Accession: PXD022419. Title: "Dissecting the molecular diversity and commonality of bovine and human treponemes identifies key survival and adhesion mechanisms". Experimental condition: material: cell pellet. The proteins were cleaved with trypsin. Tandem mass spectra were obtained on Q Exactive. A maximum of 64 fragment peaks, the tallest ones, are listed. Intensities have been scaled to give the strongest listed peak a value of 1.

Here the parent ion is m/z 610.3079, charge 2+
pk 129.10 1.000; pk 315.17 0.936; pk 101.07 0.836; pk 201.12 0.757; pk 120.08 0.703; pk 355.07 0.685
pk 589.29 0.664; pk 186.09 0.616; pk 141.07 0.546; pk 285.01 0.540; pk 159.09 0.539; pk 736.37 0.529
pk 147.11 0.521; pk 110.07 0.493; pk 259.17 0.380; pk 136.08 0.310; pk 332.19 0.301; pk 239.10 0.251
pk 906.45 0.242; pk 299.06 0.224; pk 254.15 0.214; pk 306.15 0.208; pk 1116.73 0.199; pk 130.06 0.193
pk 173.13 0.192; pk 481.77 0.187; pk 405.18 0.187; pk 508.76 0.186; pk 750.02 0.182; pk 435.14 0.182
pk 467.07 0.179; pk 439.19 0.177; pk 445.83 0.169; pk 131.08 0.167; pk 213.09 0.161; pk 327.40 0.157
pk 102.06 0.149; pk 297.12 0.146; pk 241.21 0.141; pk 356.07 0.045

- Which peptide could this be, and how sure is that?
  1) NAQGIFGAENAK, 99%

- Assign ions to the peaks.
  101.07 (Imm-Q), 102.06 (Imm-E), 120.08 (Imm-F), 129.10 (y1-H2O), 147.11 (y1), 186.09 (b2), 201.12 (y2-NH3), 297.12 (b3-NH3), 315.17 (y3-NH3), 332.19 (y3), 405.18 (internal-FGAE), 508.76 (y10-H2O++), 589.29 (y6), 736.37 (y7)

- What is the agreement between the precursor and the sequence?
  Calc. m/z 610.3069, error +1.6 ppm.

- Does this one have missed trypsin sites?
  Missed sites: 0.

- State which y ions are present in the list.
  y1, y3, y6 and y7.

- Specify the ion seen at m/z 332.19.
  The peak at m/z 332.19 is y3: the last 3 residues (NAK), charge 1+.